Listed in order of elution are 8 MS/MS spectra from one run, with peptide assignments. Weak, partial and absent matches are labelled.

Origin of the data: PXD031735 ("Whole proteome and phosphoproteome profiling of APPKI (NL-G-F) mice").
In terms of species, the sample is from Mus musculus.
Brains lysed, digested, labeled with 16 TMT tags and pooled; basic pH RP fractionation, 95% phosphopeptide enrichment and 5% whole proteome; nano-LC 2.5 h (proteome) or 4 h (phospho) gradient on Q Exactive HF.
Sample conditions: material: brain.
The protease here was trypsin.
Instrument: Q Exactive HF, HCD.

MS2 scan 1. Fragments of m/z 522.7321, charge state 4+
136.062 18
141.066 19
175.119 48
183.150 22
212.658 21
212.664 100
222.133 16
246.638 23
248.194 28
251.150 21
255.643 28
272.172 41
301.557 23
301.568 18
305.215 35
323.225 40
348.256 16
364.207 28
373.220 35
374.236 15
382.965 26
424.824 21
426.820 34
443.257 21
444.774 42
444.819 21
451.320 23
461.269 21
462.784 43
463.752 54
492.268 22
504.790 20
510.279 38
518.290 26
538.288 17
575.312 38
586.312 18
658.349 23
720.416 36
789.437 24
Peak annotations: 175.119 is y1+, 246.638 is y4-H2O++, 255.643 is y4++, 272.172 is y2+, 305.215 is tag ion, 373.220 is y3+, 461.269 is b2-H3PO4+, 463.752 is y8-H3PO4++, 492.268 is y4-H2O+, 510.279 is y4+, 518.290 is b3-H3PO4+, 575.312 is b4-H3PO4+, 720.416 is y6+, 789.437 is y7-H3PO4+
Sequence: [+304.2071]-S[+79.9663]SGGT[+79.9663]PLHS[+79.9663]PLHTPR
Est. probability: 0.70
Lower-ranked matches: [+304.2071]-SS[+79.9663]GGT[+79.9663]PLHS[+79.9663]PLHTPR, 0.25
These differ only in where the modification sits.

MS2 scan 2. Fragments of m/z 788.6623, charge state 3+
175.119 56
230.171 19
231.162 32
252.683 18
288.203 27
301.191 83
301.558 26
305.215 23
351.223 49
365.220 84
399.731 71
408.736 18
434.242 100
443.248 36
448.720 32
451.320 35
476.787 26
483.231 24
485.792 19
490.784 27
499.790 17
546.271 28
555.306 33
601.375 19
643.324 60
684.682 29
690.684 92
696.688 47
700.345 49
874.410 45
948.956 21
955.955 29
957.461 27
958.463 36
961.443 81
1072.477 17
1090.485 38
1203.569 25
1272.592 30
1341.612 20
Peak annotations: 175.119 is y1+, 231.162 is b1++, 288.203 is y2+, 301.191 is b3-H3PO4++, 305.215 is tag ion, 365.220 is b4-H3PO4++, 448.720 is b5-H3PO4++, 546.271 is y4+, 601.375 is b3-H3PO4+, 643.324 is y5+, 700.345 is y6+, 874.410 is y8+, 961.443 is y9+, 1072.477 is y10-H2O+, 1090.485 is y10+, 1203.569 is y11+, 1272.592 is y12-H3PO4+
Sequence: [+304.2071]-RAS[+79.9663]QS[+79.9663]S[+79.9663]LESSSGPPC[+58.0055]IR
Est. probability: 0.90

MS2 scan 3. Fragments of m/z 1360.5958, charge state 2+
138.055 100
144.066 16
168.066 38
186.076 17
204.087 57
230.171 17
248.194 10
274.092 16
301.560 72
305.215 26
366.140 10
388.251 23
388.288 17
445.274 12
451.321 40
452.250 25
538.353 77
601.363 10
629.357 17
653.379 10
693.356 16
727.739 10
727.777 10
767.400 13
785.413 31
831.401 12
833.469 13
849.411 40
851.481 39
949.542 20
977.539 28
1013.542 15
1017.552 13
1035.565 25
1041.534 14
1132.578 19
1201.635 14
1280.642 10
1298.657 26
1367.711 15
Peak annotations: 305.215 is tag ion, 445.274 is b2-CH4SO+, 451.321 is y1+, 452.250 is b1+, 538.353 is y2+, 629.357 is b4-CH4SO+, 653.379 is y3+, 693.356 is b4+, 833.469 is y5-H2O+, 849.411 is b6-H3PO4+, 851.481 is y5+, 1017.552 is y7-H2O+, 1035.565 is y7+, 1201.635 is y9-H3PO4+
Sequence: [+304.2071]-M[+15.9949]GPSSS[+79.9663]PIPS[+79.9663]PS[+79.9663]PSPTDSK[+304.2071]
Est. probability: 0.55
Lower-ranked matches: [+304.2071]-M[+15.9949]GPSSS[+79.9663]PIPS[+79.9663]PSPS[+79.9663]PTDSK[+304.2071], 0.20; [+304.2071]-M[+15.9949]GPSS[+79.9663]SPIPS[+79.9663]PS[+79.9663]PSPTDSK[+304.2071], 0.10
These differ only in where the modification sits.

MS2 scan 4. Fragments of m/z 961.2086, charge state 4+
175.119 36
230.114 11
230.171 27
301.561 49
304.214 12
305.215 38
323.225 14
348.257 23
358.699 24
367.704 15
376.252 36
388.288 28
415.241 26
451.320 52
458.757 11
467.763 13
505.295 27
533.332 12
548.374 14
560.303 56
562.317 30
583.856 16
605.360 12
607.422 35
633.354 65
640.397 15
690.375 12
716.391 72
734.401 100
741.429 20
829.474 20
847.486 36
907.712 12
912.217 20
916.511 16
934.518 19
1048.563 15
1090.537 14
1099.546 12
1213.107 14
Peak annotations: none
Sequence: no reliable match

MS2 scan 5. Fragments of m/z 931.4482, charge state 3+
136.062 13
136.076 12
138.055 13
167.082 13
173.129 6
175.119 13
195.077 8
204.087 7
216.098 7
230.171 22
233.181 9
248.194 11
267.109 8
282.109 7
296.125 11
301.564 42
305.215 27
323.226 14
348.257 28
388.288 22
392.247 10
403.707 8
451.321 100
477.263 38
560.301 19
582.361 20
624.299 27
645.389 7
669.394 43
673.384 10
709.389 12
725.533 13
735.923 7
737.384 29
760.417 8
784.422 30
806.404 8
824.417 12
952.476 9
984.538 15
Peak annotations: 216.098 is SQ internal, 305.215 is tag ion, 451.321 is y1+, 477.263 is b2+, 560.301 is b3-CH4SO+, 582.361 is y2+, 624.299 is b3+, 669.394 is y3+, 673.384 is b4-CH4SO+, 709.389 is a4+, 737.384 is b4+, 760.417 is b5-CH4SO+, 784.422 is y4+, 806.404 is b5-H2O+, 824.417 is b5+, 952.476 is b6+, 984.538 is y6+
Sequence: [+304.2071]-GDM[+15.9949]ISQS[+79.9663]GLSNSTESLDSMK[+304.2071] with an M+1 precursor
Est. probability: 0.55
Lower-ranked matches: [+304.2071]-GDM[+15.9949]ISQSGLS[+79.9663]NSTESLDSMK[+304.2071] with an M+1 precursor, 0.15; [+304.2071]-GDM[+15.9949]ISQSGLSNS[+79.9663]TESLDSMK[+304.2071] with an M+1 precursor, 0.10; [+304.2071]-GDM[+15.9949]ISQSGLSNST[+79.9663]ESLDSMK[+304.2071] with an M+1 precursor, 0.05
These differ only in where the modification sits.

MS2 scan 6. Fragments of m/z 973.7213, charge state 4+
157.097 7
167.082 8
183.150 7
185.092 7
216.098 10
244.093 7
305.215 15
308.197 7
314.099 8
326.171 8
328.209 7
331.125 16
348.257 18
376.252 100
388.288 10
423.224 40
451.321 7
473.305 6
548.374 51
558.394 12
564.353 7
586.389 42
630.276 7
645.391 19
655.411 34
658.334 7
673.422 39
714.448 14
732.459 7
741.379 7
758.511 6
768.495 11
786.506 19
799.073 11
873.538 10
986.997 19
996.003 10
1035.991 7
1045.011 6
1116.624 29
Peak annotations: 157.097 is PS-CO internal, 167.082 is PS-H2O internal, 185.092 is PS internal, 216.098 is SQ internal, 244.093 is QD internal, 305.215 is tag ion, 308.197 is PPL internal, 331.125 is SQD internal, 348.257 is a1+, 376.252 is b1+, 451.321 is y1+, 473.305 is b2+, 548.374 is y2+, 558.394 is a3+, 564.353 is y7-H3PO4++, 586.389 is b3+, 655.411 is b4-H2O+, 673.422 is b4+, 714.448 is y4-H2O+, 732.459 is y4+, 758.511 is a5+, 768.495 is b5-H2O+, 786.506 is b5+, 873.538 is b6+, 996.003 is y16-H3PO4++, 1035.991 is y16-H2O++, 1116.624 is b8+
Sequence: [+304.2071]-APISLSQDPS[+79.9663]PPLNGSTTSC[+58.0055]GPDRRT[+79.9663]PSPK[+304.2071] with an M+2 precursor
Est. probability: 0.35
Lower-ranked matches: [+304.2071]-APISLSQDPS[+79.9663]PPLNGSTTSC[+58.0055]GPDRRTPS[+79.9663]PK[+304.2071] with an M+2 precursor, 0.20; [+304.2071]-APISLSQDPSPPLN[+0.9840]GSTTSC[+58.0055]GPDRRT[+79.9663]PS[+79.9663]PK[+304.2071] with an M+1 precursor, 0.10

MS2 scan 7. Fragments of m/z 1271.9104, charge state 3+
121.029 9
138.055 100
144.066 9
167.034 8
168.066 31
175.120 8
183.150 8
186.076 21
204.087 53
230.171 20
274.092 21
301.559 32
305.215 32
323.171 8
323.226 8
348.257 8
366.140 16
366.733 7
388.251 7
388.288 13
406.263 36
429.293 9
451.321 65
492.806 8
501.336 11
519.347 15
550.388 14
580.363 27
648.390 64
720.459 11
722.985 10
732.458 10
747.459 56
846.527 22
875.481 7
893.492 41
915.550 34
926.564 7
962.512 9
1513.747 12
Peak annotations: 305.215 is tag ion, 406.263 is b1+, 451.321 is y1+, 501.336 is b2-H2O+, 519.347 is b2+, 580.363 is y2+, 648.390 is b3+, 747.459 is b4+, 846.527 is b5+, 875.481 is y5-H2O+, 893.492 is y5+, 915.550 is b6-H2O+, 962.512 is y6-H3PO4+, 1513.747 is y10-H3PO4+
Sequence: [+304.2071]-TLEVVSPS[+79.9663]QS[+79.9663]VTGSAGHTPYYQS[+79.9663]PTDEK[+304.2071]
Est. probability: 0.40
Lower-ranked matches: [+304.2071]-TLEVVSPS[+79.9663]QSVT[+79.9663]GSAGHTPYYQS[+79.9663]PTDEK[+304.2071], 0.30; [+304.2071]-TLEVVSPSQS[+79.9663]VT[+79.9663]GSAGHTPYYQS[+79.9663]PTDEK[+304.2071], 0.15
These differ only in where the modification sits.

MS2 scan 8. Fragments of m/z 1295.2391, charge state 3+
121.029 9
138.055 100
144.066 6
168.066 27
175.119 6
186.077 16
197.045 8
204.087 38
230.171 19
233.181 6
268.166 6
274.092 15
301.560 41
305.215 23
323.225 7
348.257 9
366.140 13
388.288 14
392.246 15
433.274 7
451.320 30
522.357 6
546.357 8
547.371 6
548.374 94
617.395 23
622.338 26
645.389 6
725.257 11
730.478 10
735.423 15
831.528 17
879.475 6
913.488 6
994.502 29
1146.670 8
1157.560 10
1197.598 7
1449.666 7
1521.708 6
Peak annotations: 305.215 is tag ion, 392.246 is b1+, 451.320 is y1+, 548.374 is y2+, 617.395 is y3-H3PO4+, 622.338 is b3+, 730.478 is y4-H3PO4+, 735.423 is b4+, 831.528 is y5-H3PO4+, 879.475 is b6+, 994.502 is b7+, 1146.670 is y8-H3PO4+, 1157.560 is b8+, 1449.666 is b10+
Sequence: [+304.2071]-STELGSDYYELSDS[+79.9663]RGS[+79.9663]AQESLDTIS[+79.9663]PK[+304.2071]
Est. probability: 0.80
Lower-ranked matches: [+304.2071]-STELGSDYYELSDS[+79.9663]RGSAQES[+79.9663]LDTIS[+79.9663]PK[+304.2071], 0.05
These differ only in where the modification sits.